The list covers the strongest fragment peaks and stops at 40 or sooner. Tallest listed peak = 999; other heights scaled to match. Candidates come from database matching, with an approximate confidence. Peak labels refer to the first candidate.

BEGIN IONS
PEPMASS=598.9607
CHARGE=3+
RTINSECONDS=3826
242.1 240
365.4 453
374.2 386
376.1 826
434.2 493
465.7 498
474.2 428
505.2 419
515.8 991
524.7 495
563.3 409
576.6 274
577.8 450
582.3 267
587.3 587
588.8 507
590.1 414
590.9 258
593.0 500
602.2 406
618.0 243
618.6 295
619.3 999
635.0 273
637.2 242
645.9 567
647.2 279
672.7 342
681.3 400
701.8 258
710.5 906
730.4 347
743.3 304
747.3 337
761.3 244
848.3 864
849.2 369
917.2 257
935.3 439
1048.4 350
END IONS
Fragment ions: y4²⁺ (374.2), y1 (376.1), b3 (434.2), y6²⁺ (474.2), y2 (505.2), b9-H2O²⁺ (515.8), b9²⁺ (524.7), b10²⁺ (588.8), p-H2O³⁺ (593.0), y3 (619.3), b11-H2O²⁺ or b11-NH3²⁺ (637.2), b11²⁺ (645.9), y10²⁺ (681.3), b12-H2O²⁺ or b12-NH3²⁺ (701.8), b12²⁺ (710.5), y4 (747.3), y11²⁺ (761.3), b7 (848.3), b7 iso1 (849.2), b8-H2O (917.2), b8 (935.3), b9 (1048.4)
Rank 1: C[Carbamidomethyl]IC[Carbamidomethyl]PPGYSLQNEK[TMT6plex], confident
Modified residues: carbamidomethylation on C1, carbamidomethylation on C3 and a TMT 6/10/11-plex tag on K13
Elemental formula: C74[13C]4H124N19[15N]O24S2
Calculated monoisotopic mass: 1793.8643 Da
Explained intensity: 64%
Bond coverage: 8 of 12
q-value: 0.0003
Protein's organism: Homo sapiens
Observed mass: 1793.860 Da

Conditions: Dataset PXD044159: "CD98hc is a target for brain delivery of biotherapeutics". The sample originates from Homo sapiens. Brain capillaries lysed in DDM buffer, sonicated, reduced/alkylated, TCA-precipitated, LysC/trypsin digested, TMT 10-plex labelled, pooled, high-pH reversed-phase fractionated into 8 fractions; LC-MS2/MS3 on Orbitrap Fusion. The protease used was trypsin. Acquisition: CID on Orbitrap Fusion. Low-resolution MS/MS; allow 0.5 m/z on fragment masses.